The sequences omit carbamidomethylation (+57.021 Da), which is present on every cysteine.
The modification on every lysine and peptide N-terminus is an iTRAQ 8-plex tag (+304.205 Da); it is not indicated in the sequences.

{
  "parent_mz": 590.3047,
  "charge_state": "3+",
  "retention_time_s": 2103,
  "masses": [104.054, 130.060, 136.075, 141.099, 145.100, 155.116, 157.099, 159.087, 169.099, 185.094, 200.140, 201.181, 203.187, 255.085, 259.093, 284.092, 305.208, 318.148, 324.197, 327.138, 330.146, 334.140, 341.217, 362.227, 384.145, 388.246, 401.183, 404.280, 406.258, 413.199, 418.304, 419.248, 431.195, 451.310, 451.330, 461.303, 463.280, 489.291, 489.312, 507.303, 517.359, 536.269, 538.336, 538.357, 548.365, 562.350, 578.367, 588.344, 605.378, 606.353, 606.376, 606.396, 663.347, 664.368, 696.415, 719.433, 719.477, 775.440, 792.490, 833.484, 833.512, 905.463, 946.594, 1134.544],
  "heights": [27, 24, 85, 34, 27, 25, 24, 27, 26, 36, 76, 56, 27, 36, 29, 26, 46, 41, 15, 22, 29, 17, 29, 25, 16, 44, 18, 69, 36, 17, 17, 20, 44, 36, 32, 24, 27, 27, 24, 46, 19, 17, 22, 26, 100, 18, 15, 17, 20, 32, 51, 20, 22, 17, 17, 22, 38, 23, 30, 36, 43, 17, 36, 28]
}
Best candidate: TTVINLPAPSYTMG (prob. 90%)
Mods: only the fixed ones | Elemental formula: C72[13C]7H129N18[15N]O24S | Calculated monoisotopic mass: 1767.9384 Da | Bond coverage: 5 of 13 | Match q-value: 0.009
Fragment assignments: Imm-M at 104.054, Imm-Y at 136.075, b1 at 406.258, b2-H2O at 489.291, b2 at 507.303, b3 at 606.376, b5 at 833.512, b6 at 946.594

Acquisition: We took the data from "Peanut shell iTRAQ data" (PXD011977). The origin of the sample is Arachis hypogaea. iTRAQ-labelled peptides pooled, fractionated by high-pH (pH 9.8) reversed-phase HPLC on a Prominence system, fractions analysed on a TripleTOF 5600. Conditions of this sample: run type: fraction series; material: shell; extract: high-pH reversed-phase peptide fraction; itraq channels: mixed treatment conditions. Digest: trypsin. Spectra from TripleTOF 5600.